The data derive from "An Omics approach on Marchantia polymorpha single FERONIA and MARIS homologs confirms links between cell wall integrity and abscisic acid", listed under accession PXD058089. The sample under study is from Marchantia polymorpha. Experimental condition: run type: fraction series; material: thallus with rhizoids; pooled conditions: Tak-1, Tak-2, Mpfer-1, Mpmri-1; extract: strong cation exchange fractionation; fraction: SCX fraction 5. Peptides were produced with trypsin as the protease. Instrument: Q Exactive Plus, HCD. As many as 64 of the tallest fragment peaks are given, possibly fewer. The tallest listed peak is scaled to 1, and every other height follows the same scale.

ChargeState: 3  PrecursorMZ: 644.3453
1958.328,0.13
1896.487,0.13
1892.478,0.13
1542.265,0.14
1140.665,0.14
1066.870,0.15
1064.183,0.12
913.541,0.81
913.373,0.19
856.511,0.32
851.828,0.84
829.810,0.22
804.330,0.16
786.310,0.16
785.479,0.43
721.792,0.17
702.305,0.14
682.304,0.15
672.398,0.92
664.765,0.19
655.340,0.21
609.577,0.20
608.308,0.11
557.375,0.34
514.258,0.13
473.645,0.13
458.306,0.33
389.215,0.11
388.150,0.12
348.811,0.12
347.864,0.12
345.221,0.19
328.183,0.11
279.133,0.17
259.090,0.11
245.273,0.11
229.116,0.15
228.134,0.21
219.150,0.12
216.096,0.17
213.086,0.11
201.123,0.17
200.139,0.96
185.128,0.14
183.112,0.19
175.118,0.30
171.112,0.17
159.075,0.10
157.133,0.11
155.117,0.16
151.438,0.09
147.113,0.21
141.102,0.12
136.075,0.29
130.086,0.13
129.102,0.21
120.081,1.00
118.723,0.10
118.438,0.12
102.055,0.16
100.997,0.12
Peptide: EEFVNTANLGAIDVLAVR
P(correct): 99%
Calculated monoisotopic mass: 1930.0160 Da | Intensity explained: 39% | Bonds covered: 10 of 17 | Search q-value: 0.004 | Observed mass: 1930.014 Da | Order not shown by the fragments: F3-A7, N8-L9, A16-V17
Peak annotations: y1 (175.118), y3 (345.221), y4 (458.306), y5 (557.375), y6 (672.398), y7 (785.479), y8 (856.511), y9 (913.541), y11 (1140.665), b2 (259.090), y6-NH3^2 (328.183), b3-H2O (388.150), b6-H2O (702.305), a1 (102.055), F immonium (120.081)